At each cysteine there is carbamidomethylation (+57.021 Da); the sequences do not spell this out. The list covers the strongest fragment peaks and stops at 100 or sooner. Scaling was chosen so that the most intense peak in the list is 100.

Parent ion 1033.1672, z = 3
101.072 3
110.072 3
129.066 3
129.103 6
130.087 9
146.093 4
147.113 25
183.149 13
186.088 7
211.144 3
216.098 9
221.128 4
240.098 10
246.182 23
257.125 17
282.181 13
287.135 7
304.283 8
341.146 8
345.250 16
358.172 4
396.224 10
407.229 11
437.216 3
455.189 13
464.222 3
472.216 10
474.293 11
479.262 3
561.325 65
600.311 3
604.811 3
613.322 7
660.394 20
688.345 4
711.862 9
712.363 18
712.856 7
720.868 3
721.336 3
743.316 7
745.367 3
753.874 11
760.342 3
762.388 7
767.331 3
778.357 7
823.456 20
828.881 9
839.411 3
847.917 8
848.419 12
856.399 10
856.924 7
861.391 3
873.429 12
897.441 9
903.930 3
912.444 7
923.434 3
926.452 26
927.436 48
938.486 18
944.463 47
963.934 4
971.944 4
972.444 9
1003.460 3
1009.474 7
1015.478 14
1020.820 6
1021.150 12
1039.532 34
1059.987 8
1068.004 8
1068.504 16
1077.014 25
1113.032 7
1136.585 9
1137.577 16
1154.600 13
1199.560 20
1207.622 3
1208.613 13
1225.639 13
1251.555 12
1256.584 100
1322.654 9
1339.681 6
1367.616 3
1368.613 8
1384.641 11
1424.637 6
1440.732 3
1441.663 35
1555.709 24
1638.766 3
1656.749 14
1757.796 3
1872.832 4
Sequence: [Carbamyl]-DGEKKCLAPIANTTNGQGCTDYVSEVVK
Estimated probability: 50%
Competing matches: DGEK[Carbamyl]KCLAPIANTTNGQGCTDYVSEVVK (confidence 35%); something unlisted (confidence 15%)
The doubt is over which residue is modified.
Measured neutral mass: 3096.480 Da
Matched peaks (best match):
| m/z | ion |
|---|---|
| 101.072 | Imm-Q |
| 129.103 | y1-H2O |
| 130.087 | y1-NH3 |
| 147.113 | y1 |
| 183.149 | internal-PI-CO |
| 186.088 | internal-AN |
| 211.144 | internal-PI |
| 216.098 | internal-NT |
| 246.182 | y2 |
| 282.181 | internal-LAP |
| 287.135 | internal-ANT |
| 345.250 | y3 |
| 396.224 | internal-PIAN |
| 455.189 | b4-H2O |
| 464.222 | b8-H2O++ |
| 474.293 | y4 |
| 561.325 | y5 |
| 604.811 | b11-H2O++ |
| 660.394 | y6 |
| 721.336 | y13++ |
| 743.316 | b6-H2O |
| 778.357 | y14++ |
| 823.456 | y7 |
| 828.881 | y15++ |
| 856.399 | b7-H2O |
| 912.444 | b17-H2O++ |
| 927.436 | b8-H2O |
| 938.486 | y8 |
| 971.944 | y18++ |
| 1039.532 | y9 |
| 1068.004 | y20-H2O++ |
| 1068.504 | y20-NH3++ |
| 1077.014 | y20++ |
| 1137.577 | b10-H2O |
| 1199.560 | y10 |
| 1208.613 | b11-H2O |
| 1256.584 | y11 |
| 1322.654 | b12-H2O |
| 1367.616 | y12-NH3 |
| 1384.641 | y12 |
| 1424.637 | y13-NH3 |
| 1441.663 | y13 |
| 1555.709 | y14 |
| 1656.749 | y15 |
| 1757.796 | y16 |

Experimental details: The specimen is from Homo sapiens. Experimental condition: strain: U2OS; material: cells; method: Q Exactive HF; fraction: F4. Method used for fragmentation: HCD.